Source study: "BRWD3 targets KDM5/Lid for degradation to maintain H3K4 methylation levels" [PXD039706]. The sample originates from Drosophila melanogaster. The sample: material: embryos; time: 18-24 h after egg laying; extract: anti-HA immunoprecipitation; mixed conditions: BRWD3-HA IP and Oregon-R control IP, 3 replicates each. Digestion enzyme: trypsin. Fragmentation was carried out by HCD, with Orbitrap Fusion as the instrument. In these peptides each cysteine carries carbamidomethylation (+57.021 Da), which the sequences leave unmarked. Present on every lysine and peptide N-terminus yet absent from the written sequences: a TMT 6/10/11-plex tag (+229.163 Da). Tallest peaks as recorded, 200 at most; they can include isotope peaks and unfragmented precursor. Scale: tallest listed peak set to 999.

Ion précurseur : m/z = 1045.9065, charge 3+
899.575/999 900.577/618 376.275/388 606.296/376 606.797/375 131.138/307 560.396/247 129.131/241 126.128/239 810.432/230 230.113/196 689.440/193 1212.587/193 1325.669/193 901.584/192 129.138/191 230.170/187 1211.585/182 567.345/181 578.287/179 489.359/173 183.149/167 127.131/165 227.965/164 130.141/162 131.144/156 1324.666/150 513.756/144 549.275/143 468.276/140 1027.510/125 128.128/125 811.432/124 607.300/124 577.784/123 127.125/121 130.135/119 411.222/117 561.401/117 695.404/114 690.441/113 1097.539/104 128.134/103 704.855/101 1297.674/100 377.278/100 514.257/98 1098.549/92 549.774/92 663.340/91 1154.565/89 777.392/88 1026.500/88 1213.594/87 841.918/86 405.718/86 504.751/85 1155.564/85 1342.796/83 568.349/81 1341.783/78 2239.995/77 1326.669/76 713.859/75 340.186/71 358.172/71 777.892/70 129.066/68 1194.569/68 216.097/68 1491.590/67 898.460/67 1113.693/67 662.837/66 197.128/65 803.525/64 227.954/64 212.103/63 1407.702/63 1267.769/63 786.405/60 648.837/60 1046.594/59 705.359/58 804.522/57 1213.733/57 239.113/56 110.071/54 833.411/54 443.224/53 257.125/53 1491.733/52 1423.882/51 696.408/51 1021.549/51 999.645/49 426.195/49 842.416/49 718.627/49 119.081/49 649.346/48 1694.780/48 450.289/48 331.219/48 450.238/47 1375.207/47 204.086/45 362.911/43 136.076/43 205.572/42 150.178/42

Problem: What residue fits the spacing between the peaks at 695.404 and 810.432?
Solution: Spacing 115.028 -> aspartate (D), residue mass 115.027.

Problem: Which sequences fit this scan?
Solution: THVQDSEAGGITQQIGATNVPIEAIK
Assignment confidence: 0.99

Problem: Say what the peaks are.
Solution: y(1) 376.275; y(2) 489.359; y(3) 560.396; y(4) 689.440; y(6) 899.575; y(6)++ 450.289; y(9) 1213.733; y(11) 1341.783; b(1) 331.219; b(2) 468.276; b(3) 567.345; b(4) 695.404; b(5) 810.432; b(5)++ 405.718; b(7) 1026.500; b(7)++ 513.756; b(8) 1097.539; b(8)++ 549.275; b(9) 1154.565; b(9)++ 577.784; b(10) 1211.585; b(10)++ 606.296; b(11) 1324.666; b(11)++ 662.837; b(13)++ 777.392; b(7)-H2O++ 504.751; b(12)-H2O 1407.702; int AG 129.066; int VP 197.128; int TQ-H2O 212.103; int TN 216.097; int TQ 230.113; int QQ 257.125; int PIE 340.186; int TQQ 358.172; int PIEA 411.222; imm. H 110.071; cleaved tag 230.170; reporter ion 126.128; reporter ion 127.125; reporter ion 127.131; reporter ion 128.128; reporter ion 128.134; reporter ion 129.131; reporter ion 129.138; reporter ion 130.135; reporter ion 130.141; reporter ion 131.138; reporter ion 131.144; y(1) isotope 377.278; b(7)++ isotope 514.257; b(8)++ isotope 549.774; y(3) isotope 561.401; b(3) isotope 568.349; b(10)++ isotope 606.797; b(10)++ 2nd isotope 607.300; b(11)++ isotope 663.340; y(4) isotope 690.441; b(4) isotope 696.408; b(13)++ isotope 777.892; b(5) isotope 811.432; y(6) isotope 900.577; y(6) 2nd isotope 901.584; b(8) isotope 1098.549; b(9) isotope 1155.564; b(10) isotope 1212.587; b(10) 2nd isotope 1213.594; b(11) isotope 1325.669; b(11) 2nd isotope 1326.669; y(11) isotope 1342.796

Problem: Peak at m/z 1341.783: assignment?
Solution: m/z 1341.783 represents y(11), namely the last 11 residues (GATNVPIEAIK), charge 1+.

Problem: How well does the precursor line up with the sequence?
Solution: Calc. m/z 1045.9065, error 0.0 ppm.

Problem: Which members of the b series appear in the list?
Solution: b1, b2, b3, b4, b5, b7, b8, b9, b10, b11 and b13.